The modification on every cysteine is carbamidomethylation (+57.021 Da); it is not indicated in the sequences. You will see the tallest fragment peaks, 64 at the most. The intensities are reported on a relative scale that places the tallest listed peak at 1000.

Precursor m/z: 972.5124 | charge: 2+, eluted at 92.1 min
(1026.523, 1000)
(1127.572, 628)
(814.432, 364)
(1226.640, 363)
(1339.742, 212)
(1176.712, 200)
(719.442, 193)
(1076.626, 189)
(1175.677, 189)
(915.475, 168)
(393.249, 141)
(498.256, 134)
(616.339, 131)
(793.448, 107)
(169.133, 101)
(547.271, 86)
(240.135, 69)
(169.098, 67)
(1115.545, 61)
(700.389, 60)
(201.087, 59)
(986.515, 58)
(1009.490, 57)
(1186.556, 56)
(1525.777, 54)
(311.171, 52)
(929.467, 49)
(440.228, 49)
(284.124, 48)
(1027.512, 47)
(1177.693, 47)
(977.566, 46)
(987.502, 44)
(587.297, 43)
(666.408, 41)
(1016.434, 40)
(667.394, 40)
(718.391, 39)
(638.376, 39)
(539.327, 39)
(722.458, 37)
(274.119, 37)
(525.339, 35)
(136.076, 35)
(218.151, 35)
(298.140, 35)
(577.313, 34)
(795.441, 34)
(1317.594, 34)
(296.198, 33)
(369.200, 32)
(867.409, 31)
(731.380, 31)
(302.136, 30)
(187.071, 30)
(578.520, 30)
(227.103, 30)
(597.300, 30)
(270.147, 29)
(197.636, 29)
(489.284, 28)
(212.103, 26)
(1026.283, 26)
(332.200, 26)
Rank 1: AFLSWLVTPPTDAEQLR
Estimated probability: 0.99
Precursor mass error: -2.6 ppm | Cleavages seen: 9 of 16 | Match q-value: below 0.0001 | Organism: Sordaria macrospora | Order not fixed by the main ion series: A1-L3, P10-T11, A13-R17
Ions assigned: 1026.52 y9, 1127.57 y10, 1226.64 y11, 1339.74 y12, 616.34 y5, 700.39 b6-H2O, 201.09 internal-AE, 1009.49 y9-NH3, 1525.78 y13, 929.47 y8, 587.30 b5-H2O, 718.39 b6, 274.12 internal-SW, 731.38 y6, 187.07 internal-DA, 332.20 b3

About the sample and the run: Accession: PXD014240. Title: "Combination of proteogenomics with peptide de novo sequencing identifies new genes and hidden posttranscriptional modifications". This one is from Sordaria macrospora. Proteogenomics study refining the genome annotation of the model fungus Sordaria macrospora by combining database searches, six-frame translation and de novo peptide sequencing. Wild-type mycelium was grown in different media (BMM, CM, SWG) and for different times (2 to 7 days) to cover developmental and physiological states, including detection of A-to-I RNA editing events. The peptides come from proteins digested with trypsin.